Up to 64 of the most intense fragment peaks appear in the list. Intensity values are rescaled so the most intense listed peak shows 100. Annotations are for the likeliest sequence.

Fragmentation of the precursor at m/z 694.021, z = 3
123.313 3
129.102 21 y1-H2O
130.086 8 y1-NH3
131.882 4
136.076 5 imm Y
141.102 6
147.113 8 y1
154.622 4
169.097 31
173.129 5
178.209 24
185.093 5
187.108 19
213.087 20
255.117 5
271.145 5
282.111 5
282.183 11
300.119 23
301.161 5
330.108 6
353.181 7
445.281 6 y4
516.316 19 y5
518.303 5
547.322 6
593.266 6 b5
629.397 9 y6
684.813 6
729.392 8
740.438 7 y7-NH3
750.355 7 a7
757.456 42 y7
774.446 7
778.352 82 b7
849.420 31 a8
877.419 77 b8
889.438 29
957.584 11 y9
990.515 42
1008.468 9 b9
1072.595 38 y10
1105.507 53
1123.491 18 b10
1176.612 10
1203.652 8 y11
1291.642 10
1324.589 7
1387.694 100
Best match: ARDSYGQVMDTVQLAQAVK
Estimated confidence: 99%
Other possibilities: n/a
Monoisotopic mass: 2079.0419 Da
Explained intensity: 47%
Cleavages seen: 10 of 18
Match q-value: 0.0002
Precursor neutral mass: 2079.041 Da
Order taken from the database: A1-Y5, G6-Q7, T11-V12, Q16-V18

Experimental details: The study's record names Spodoptera frugiperda and Trichoplusia ni. Sample details: strain: High Five; material: cells; extract: tryptic peptides, high pH reversed-phase prefractionated; method: MaxQuant Andromeda peak list, HCD FTMS. Protease for the digest: trypsin. The peak lists were processed by MaxQuant, which moves fragments of known charge to their 1+ m/z.